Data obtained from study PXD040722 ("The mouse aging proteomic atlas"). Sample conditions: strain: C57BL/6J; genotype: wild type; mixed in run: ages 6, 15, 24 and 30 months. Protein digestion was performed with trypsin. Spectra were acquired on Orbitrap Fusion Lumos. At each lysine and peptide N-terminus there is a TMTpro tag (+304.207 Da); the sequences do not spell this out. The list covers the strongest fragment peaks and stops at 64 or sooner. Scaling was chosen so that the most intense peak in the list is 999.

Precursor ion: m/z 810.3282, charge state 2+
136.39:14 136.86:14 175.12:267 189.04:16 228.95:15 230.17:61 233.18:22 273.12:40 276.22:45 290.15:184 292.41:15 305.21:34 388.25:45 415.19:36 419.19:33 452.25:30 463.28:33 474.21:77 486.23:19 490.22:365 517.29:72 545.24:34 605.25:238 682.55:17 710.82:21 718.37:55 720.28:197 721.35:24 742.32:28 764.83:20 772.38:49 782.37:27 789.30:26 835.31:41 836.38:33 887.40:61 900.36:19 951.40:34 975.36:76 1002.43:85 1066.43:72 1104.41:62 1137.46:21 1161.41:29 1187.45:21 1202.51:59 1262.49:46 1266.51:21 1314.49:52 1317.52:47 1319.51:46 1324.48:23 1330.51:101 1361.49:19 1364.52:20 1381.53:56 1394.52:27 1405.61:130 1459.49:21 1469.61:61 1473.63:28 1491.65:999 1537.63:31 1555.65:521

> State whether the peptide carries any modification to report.
Yes, specifically oxidation on M1 and oxidation on M4.

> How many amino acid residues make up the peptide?
The peptide is 11 residues long.

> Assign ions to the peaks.
y(1) 175.12 | y(2)-NH3 273.12 | y(2) 290.15 | whole tag 305.21 | y(3) 419.19 | b(1) 452.25 | y(4) 490.22 | b(2)-CH4SO 517.29 | y(5) 605.25 | y(6) 720.28 | b(4)-CH4SO 721.35 | y(7) 835.31 | b(5)-CH4SO 836.38 | b(6)-CH4SO 951.40 | y(9)-CH4SO 975.36 | b(7)-CH4SO 1066.43 | y(10)-CH4SO 1104.41 | b(8)-CH4SO 1137.46 | b(9)-CH4SO 1266.51 | b(9) 1330.51

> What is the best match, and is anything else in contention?
M[Oxidation]EGM[Oxidation]DDDAEDR
Probability: 0.99
Other candidates: none found